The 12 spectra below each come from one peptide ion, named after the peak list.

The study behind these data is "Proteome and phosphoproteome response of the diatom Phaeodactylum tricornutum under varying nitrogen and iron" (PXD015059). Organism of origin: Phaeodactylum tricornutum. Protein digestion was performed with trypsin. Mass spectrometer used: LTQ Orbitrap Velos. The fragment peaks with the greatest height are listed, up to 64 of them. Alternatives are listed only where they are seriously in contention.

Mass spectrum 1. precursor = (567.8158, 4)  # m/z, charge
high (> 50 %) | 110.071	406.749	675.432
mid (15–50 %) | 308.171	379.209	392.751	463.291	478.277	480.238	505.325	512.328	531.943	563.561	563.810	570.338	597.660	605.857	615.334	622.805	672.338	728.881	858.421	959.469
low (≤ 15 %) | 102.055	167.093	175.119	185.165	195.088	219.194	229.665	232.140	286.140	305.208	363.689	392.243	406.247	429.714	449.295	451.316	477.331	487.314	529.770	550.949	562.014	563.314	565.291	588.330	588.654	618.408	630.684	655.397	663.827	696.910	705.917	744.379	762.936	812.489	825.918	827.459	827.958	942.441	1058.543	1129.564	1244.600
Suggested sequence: [iTRAQ8plex]-SILGHLVDAVTNEHVFGR
Probability: 99%
Runners-up: -
Peak assignments: 102.055 [imm. E], 110.071 [imm. H], 167.093 [int. GH-CO], 175.119 [y(1)], 195.088 [int. GH], 232.140 [y(2)], 286.140 [int. VDA], 308.171 [y(5)^2], 363.689 [y(6)-H2O^2], 379.209 [y(3)], 392.243 [b(1)], 406.749 [b(5)^2], 429.714 [y(7)^2], 463.291 [b(6)^2], 477.331 [a(2)], 478.277 [y(4)], 480.238 [y(8)^2], 487.314 [b(2)-H2O], 505.325 [b(2)], 529.770 [y(9)^2], 531.943 [y(14)^3], 550.949 [y(15)^3], 563.314 [prec-H2O^4], 563.561 [prec-NH3^4], 563.810 [prec-NH3^4+i], 565.291 [y(10)^2], 570.338 [b(8)^2], 597.660 [b(14)^3], 605.857 [b(9)^2], 615.334 [y(5)], 618.408 [b(3)], 622.805 [y(11)^2], 630.684 [b(15)^3], 655.397 [b(10)^2], 663.827 [y(12)-NH3^2], 672.338 [y(12)^2], 675.432 [b(4)], 696.910 [b(11)-H2O^2], 705.917 [b(11)^2], 728.881 [y(13)^2], 744.379 [y(6)], 762.936 [b(12)^2], 812.489 [b(5)], 825.918 [y(15)^2], 827.459 [b(13)^2], 827.958 [b(13)^2+i], 858.421 [y(7)], 942.441 [y(8)-NH3], 959.469 [y(8)], 1058.543 [y(9)], 1129.564 [y(10)], 1244.600 [y(11)]

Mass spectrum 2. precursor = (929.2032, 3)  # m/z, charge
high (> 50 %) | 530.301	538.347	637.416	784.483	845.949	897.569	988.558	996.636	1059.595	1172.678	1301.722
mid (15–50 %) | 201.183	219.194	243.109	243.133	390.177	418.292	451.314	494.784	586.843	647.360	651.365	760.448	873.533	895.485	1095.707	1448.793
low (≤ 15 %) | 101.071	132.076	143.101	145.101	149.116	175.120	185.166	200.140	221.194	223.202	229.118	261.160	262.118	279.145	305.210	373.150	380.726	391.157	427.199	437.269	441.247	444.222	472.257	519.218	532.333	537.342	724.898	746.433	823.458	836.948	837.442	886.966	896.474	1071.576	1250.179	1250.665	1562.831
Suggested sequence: [iTRAQ8plex]-LNDLLDALEFNQVVIFVSK[iTRAQ8plex]
Probability: 99%
Runners-up: -
Peak assignments: 101.071 [imm. Q], 229.118 [int. DL], 243.109 [int. NQ], 243.133 [int. LE], 261.160 [int. IF], 262.118 [int. FN], 305.210 [whole tag], 373.150 [int. EFN-H2O], 390.177 [int. FNQ], 391.157 [int. EFN], 418.292 [b(1)], 441.247 [int. NQVV], 451.314 [y(1)], 519.218 [int. EFNQ], 532.333 [b(2)], 538.347 [y(2)], 637.416 [y(3)], 647.360 [b(3)], 760.448 [b(4)], 784.483 [y(4)], 873.533 [b(5)], 897.569 [y(5)], 988.558 [b(6)], 996.636 [y(6)], 1059.595 [b(7)], 1095.707 [y(7)], 1172.678 [b(8)], 1301.722 [b(9)], 1448.793 [b(10)], 1562.831 [b(11)]

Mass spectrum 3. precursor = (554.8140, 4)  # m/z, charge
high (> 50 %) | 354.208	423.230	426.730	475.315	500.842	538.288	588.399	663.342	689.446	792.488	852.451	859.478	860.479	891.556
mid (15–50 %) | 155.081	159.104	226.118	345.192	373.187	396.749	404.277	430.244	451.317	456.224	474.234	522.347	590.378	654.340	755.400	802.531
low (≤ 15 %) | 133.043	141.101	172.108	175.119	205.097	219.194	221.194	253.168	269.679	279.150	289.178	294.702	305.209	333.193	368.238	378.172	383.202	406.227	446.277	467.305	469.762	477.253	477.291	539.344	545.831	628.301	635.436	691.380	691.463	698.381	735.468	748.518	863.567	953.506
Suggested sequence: [iTRAQ8plex]-VAIFGVPGAFTPGC[Carbamidomethyl]SK[iTRAQ8plex]
Probability: 99%
Runners-up: -
Peak assignments: 133.043 [imm. C(cam)], 226.118 [int. PGA], 269.679 [y(2)^2], 305.209 [whole tag], 373.187 [int. PGAF], 404.277 [b(1)], 426.730 [y(5)^2], 451.317 [y(1)], 474.234 [int. PGAFT], 475.315 [b(2)], 477.253 [y(6)^2], 588.399 [b(3)], 654.340 [y(10)-H2O^2], 663.342 [y(10)^2], 698.381 [y(3)], 735.468 [b(4)], 755.400 [y(4)], 792.488 [b(5)], 852.451 [y(5)], 863.567 [a(6)], 891.556 [b(6)], 953.506 [y(6)]

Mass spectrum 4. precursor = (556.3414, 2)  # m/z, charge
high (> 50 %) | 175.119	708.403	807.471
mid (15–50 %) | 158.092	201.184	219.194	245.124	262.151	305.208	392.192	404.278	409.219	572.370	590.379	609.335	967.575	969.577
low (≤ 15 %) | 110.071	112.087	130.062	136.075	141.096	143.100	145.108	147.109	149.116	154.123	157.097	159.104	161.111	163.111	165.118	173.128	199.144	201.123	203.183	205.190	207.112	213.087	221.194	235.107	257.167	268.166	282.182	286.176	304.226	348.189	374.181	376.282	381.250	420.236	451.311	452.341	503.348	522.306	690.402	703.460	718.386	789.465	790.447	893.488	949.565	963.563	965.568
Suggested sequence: [iTRAQ8plex]-VVSLFSR
Probability: 99%
Runners-up: -
Peak assignments: 112.087 [imm. R-NH3], 158.092 [y(1)-NH3], 173.128 [int. SL-CO], 175.119 [y(1)], 201.123 [int. SL], 207.112 [int. FS-CO], 235.107 [int. FS], 245.124 [y(2)-NH3], 262.151 [y(2)], 348.189 [int. SLF], 376.282 [a(1)], 392.192 [y(3)-NH3], 404.278 [b(1)], 409.219 [y(3)], 503.348 [b(2)], 522.306 [y(4)], 572.370 [b(3)-H2O], 590.379 [b(3)], 609.335 [y(5)], 703.460 [b(4)], 708.403 [y(6)]

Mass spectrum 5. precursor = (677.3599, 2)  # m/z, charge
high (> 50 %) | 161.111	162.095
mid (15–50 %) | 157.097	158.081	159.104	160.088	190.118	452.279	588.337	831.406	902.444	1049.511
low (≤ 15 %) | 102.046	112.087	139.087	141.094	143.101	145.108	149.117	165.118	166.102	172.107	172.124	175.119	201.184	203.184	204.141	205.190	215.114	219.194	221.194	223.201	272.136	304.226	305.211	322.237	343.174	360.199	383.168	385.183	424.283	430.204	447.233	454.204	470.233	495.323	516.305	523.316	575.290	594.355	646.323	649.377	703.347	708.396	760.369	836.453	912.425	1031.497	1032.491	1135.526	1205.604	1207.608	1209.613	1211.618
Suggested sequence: [iTRAQ8plex]-FAAGGAGASAGGR
Probability: 99%
Runners-up: -
Peak assignments: 112.087 [imm. R-NH3], 175.119 [y(1)], 215.114 [y(2)-NH3], 272.136 [y(3)-NH3], 305.211 [whole tag], 343.174 [y(4)-NH3], 360.199 [y(4)], 424.283 [a(1)], 430.204 [y(5)-NH3], 447.233 [y(5)], 452.279 [b(1)], 495.323 [a(2)], 523.316 [b(2)], 575.290 [y(7)], 594.355 [b(3)], 646.323 [y(8)], 703.347 [y(9)], 708.396 [b(5)], 760.369 [y(10)], 831.406 [y(11)], 836.453 [b(7)], 902.444 [y(12)]

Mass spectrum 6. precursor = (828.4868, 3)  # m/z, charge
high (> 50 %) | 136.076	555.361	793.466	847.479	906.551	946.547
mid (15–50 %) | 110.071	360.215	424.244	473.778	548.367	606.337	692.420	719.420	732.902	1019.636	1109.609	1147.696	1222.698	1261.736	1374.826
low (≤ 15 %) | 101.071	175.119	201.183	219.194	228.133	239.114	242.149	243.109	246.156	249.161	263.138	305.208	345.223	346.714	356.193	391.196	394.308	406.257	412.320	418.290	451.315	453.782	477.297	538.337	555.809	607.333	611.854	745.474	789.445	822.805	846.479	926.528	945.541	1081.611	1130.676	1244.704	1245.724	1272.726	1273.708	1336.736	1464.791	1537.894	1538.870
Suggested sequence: [iTRAQ8plex]-TAELQVYLNQLITHPIVAR
Probability: 99%
Runners-up: -
Peak assignments: 101.071 [imm. Q], 110.071 [imm. H], 136.076 [imm. Y], 175.119 [y(1)], 228.133 [int. QV], 239.114 [int. TH], 242.149 [int. LQ], 243.109 [int. NQ], 246.156 [y(2)], 263.138 [int. VY], 345.223 [y(3)], 346.714 [y(6)^2], 356.193 [int. LNQ], 391.196 [int. QVY], 406.257 [b(1)], 453.782 [y(8)^2], 477.297 [b(2)], 538.337 [y(5)-NH3], 555.361 [y(5)], 606.337 [b(3)], 692.420 [y(6)], 719.420 [b(4)], 793.466 [y(7)], 822.805 [prec-NH3^3], 847.479 [b(5)], 906.551 [y(8)], 946.547 [b(6)], 1019.636 [y(9)], 1081.611 [a(7)], 1109.609 [b(7)], 1130.676 [y(10)-NH3], 1147.696 [y(10)], 1222.698 [b(8)], 1244.704 [y(11)-NH3], 1261.736 [y(11)], 1336.736 [b(9)], 1374.826 [y(12)], 1464.791 [b(10)], 1537.894 [y(13)]

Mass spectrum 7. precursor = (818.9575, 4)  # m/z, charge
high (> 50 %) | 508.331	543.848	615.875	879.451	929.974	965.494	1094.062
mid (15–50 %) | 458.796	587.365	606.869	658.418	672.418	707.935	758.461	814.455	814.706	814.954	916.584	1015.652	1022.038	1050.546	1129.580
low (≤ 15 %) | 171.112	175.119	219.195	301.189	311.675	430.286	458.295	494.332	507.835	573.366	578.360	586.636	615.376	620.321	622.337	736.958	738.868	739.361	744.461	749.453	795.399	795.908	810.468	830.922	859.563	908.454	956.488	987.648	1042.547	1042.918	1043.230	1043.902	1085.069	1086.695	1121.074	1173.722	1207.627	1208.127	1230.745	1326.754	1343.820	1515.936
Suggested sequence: [iTRAQ8plex]-RVVSLGVASGIATPALSAALSYFDQYRR
Probability: 99%
Runners-up: -
Peak assignments: 171.112 [int. LG], 175.119 [y(1)], 311.675 [y(4)^2], 430.286 [b(5)^2], 458.796 [b(6)^2], 508.331 [b(7)^2], 543.848 [b(8)^2], 578.360 [b(9)-H2O^2], 586.636 [y(15)^3], 587.365 [b(9)^2], 606.869 [b(10)-H2O^2], 615.875 [b(10)^2], 620.321 [y(16)^3], 622.337 [y(4)], 672.418 [b(11)^2], 707.935 [b(12)^2], 738.868 [y(12)^2], 749.453 [b(13)-H2O^2], 758.461 [b(13)^2], 795.399 [y(13)^2], 795.908 [y(13)^2+i], 814.455 [prec-H2O^4], 814.706 [prec-NH3^4], 814.954 [prec-NH3^4+i], 830.922 [y(14)^2], 859.563 [b(5)], 879.451 [y(15)^2], 916.584 [b(6)], 929.974 [y(16)^2], 956.488 [y(17)-H2O^2], 965.494 [y(17)^2], 1015.652 [b(7)], 1022.038 [y(18)^2], 1050.546 [y(19)^2], 1085.069 [y(20)-H2O^2], 1086.695 [b(8)], 1094.062 [y(20)^2], 1121.074 [y(21)-NH3^2], 1129.580 [y(21)^2], 1173.722 [b(9)], 1207.627 [y(23)^2], 1208.127 [y(23)^2+i], 1230.745 [b(10)], 1343.820 [b(11)]

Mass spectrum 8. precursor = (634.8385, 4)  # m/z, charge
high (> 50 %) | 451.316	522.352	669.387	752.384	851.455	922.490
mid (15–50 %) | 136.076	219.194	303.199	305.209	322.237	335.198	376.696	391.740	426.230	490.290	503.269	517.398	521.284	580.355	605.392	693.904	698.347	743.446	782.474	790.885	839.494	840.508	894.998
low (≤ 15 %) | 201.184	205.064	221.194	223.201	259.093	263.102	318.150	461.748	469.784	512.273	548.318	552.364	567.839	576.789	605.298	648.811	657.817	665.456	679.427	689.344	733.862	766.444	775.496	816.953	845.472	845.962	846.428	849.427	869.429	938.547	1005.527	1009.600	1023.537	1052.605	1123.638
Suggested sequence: [iTRAQ8plex]-GQFDVATM[Oxidation]GSVANVGLM[Oxidation]AK[iTRAQ8plex]
Probability: 99%
Runners-up: -
Peak assignments: 205.064 [int. M[Oxidation]G], 263.102 [int. FD], 303.199 [y(3)-CH4SO^2], 305.209 [whole tag], 335.198 [y(3)^2], 391.740 [y(4)^2], 451.316 [y(1)], 469.784 [y(6)^2], 490.290 [b(2)], 522.352 [y(2)], 605.392 [y(3)-CH4SO], 669.387 [y(3)], 752.384 [b(4)], 775.496 [y(5)-CH4SO], 782.474 [y(4)], 839.494 [y(5)], 851.455 [b(5)], 922.490 [b(6)], 1005.527 [b(7)-H2O], 1023.537 [b(7)], 1052.605 [y(7)], 1123.638 [y(8)]

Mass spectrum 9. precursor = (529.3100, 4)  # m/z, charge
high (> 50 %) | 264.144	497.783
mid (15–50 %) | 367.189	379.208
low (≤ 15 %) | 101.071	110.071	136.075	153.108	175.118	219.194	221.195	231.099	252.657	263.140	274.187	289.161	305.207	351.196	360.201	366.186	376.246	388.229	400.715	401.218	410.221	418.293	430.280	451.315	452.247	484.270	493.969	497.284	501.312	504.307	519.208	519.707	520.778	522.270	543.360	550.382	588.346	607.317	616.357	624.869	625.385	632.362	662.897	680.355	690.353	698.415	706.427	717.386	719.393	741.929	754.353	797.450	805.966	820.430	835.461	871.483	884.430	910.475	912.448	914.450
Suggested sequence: [iTRAQ8plex]-AQQSAGK[iTRAQ8plex]EYIGVVR
Probability: 90%
Runners-up: -
Peak assignments: 101.071 [imm. Q], 136.075 [imm. Y], 175.118 [y(1)], 274.187 [y(2)], 376.246 [b(1)], 430.280 [y(4)], 504.307 [b(2)], 543.360 [y(5)], 625.385 [y(8)-H2O^2], 632.362 [b(3)], 662.897 [y(9)^2], 698.415 [y(10)^2], 706.427 [y(6)], 719.393 [b(4)], 741.929 [y(11)^2], 797.450 [y(12)-NH3^2], 805.966 [y(12)^2], 835.461 [y(7)], 871.483 [b(11)^2]

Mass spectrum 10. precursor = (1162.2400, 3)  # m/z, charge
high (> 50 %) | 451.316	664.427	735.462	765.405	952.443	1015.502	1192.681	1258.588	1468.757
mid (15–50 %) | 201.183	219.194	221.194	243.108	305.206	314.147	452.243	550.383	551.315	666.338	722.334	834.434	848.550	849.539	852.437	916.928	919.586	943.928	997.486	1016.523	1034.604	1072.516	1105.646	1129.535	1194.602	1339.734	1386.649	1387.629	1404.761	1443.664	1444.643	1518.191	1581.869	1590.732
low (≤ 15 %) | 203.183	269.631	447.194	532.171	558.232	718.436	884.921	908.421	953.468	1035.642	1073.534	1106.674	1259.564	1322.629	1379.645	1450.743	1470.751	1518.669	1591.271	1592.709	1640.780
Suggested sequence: [iTRAQ8plex]-M[Oxidation]VDVSYGGEQGFNQAIEM[Oxidation]SADALANVK[iTRAQ8plex]
Probability: 99%
Runners-up: -
Peak assignments: 243.108 [int. NQ], 314.147 [int. NQA], 447.194 [int. QGFN], 451.316 [y(1)], 452.243 [b(1)], 550.383 [y(2)], 551.315 [b(2)], 664.427 [y(3)], 666.338 [b(3)], 718.436 [y(4)-NH3], 735.462 [y(4)], 765.405 [b(4)], 834.434 [b(5)-H2O], 848.550 [y(5)], 852.437 [b(5)], 919.586 [y(6)], 997.486 [b(6)-H2O], 1015.502 [b(6)], 1034.604 [y(7)], 1072.516 [b(7)], 1105.646 [y(8)], 1129.535 [b(8)], 1192.681 [y(9)], 1258.588 [b(9)], 1339.734 [y(10)], 1386.649 [b(10)], 1404.761 [y(11)-CH4SO], 1443.664 [b(11)], 1450.743 [y(11)-H2O], 1468.757 [y(11)], 1590.732 [b(12)], 1640.780 [b(13)-CH4SO]

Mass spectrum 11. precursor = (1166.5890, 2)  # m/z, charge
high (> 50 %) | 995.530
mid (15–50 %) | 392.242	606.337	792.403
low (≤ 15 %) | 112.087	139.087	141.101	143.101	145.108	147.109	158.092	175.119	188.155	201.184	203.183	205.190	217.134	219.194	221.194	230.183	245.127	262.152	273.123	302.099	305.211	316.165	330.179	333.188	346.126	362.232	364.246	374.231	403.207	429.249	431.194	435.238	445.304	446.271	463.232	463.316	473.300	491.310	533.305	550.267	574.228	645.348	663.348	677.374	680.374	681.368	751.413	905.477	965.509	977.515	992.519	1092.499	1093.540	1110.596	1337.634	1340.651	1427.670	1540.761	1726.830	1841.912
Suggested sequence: [iTRAQ8plex]-SVDADISTEDPFAFSLASR
Probability: 99%
Runners-up: -
Peak assignments: 112.087 [imm. R-NH3], 158.092 [y(1)-NH3], 175.119 [y(1)], 245.127 [y(2)-NH3], 262.152 [y(2)], 302.099 [int. DAD], 305.211 [whole tag], 316.165 [y(3)-NH3], 333.188 [y(3)], 346.126 [int. TED], 364.246 [a(1)], 392.242 [b(1)], 429.249 [y(4)-NH3], 431.194 [int. DPFA], 446.271 [y(4)], 463.232 [int. PFAF], 463.316 [a(2)], 473.300 [b(2)-H2O], 491.310 [b(2)], 533.305 [y(5)], 550.267 [int. PFAFS], 606.337 [b(3)], 663.348 [y(6)-NH3], 677.374 [b(4)], 680.374 [y(6)], 751.413 [y(7)], 792.403 [b(5)], 905.477 [b(6)], 977.515 [y(9)-H2O], 992.519 [b(7)], 995.530 [y(9)], 1093.540 [y(10)-NH3], 1337.634 [b(10)], 1340.651 [y(12)], 1427.670 [y(13)], 1540.761 [y(14)], 1726.830 [y(16)]

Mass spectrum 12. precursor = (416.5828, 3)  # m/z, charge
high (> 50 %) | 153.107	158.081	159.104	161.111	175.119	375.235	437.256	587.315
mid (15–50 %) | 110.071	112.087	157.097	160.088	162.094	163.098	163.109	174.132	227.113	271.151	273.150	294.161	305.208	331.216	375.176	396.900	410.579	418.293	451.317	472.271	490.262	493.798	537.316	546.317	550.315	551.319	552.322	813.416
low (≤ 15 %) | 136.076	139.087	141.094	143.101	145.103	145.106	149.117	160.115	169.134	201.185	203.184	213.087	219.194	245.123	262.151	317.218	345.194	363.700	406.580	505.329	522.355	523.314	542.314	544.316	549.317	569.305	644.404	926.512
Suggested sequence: [iTRAQ8plex]-LSRPDLSR
Probability: 99%
Runners-up: -
Peak assignments: 112.087 [imm. R-NH3], 175.119 [y(1)], 245.123 [y(2)-NH3], 262.151 [y(2)], 294.161 [y(5)^2], 331.216 [b(3)^2], 363.700 [y(6)-NH3^2], 375.235 [y(3)], 410.579 [prec-H2O^3], 418.293 [b(1)], 437.256 [b(5)^2], 490.262 [y(4)], 493.798 [b(6)^2], 505.329 [b(2)], 537.316 [b(7)^2], 569.305 [y(5)-H2O], 587.315 [y(5)], 644.404 [b(3)-NH3], 813.416 [y(7)-NH3]